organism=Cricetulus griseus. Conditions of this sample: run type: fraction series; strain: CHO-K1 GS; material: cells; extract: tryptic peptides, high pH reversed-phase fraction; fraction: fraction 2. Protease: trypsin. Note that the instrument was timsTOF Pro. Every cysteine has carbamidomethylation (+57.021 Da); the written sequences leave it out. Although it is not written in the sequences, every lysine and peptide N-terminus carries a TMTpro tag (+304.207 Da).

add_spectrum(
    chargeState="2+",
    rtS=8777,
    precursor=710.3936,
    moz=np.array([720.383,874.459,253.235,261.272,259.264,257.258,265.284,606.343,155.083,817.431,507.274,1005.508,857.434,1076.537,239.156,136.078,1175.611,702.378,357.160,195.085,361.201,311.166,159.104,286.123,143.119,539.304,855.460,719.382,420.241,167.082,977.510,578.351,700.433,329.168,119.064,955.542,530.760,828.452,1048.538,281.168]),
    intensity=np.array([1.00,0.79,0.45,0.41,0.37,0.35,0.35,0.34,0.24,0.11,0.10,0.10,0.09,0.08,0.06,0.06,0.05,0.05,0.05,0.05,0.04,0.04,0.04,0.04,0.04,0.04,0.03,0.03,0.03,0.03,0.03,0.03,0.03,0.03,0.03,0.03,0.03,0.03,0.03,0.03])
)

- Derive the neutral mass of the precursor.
  1418.773 Da. Working: subtract the proton mass 1.00728 from the m/z, then multiply by 2.

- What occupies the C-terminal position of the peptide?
  L/I = leucine or isoleucine.

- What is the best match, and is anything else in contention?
    DSVNPGMAVLL (very strong, 99%)

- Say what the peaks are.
  internal PG 155.083 | internal PGM 286.123 | internal PGMA 357.160 | b1 420.241 | b2 507.274 | a3 578.351 | b3 606.343 | b4-H2O 702.378 | b4 720.383 | b5 817.431 | b6-NH3 857.434 | b6 874.459 | a7 977.510 | b7 1005.508 | a8 1048.538 | b8 1076.537 | b9 1175.611

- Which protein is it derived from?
  Mitochondrial adenyl nucleotide antiporter SLC25A24 (Slc25a24, A0A8C2MCZ0), residues 377 to 387 (not unique: other genes encoding it, 1).

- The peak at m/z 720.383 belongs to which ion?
  The signal at m/z 720.383 is annotated b4: the first 4 residues (DSVN), charge 1+.

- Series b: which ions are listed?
  b1, b2, b3, b4, b5, b6, b7, b8 and b9.

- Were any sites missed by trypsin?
  There are none.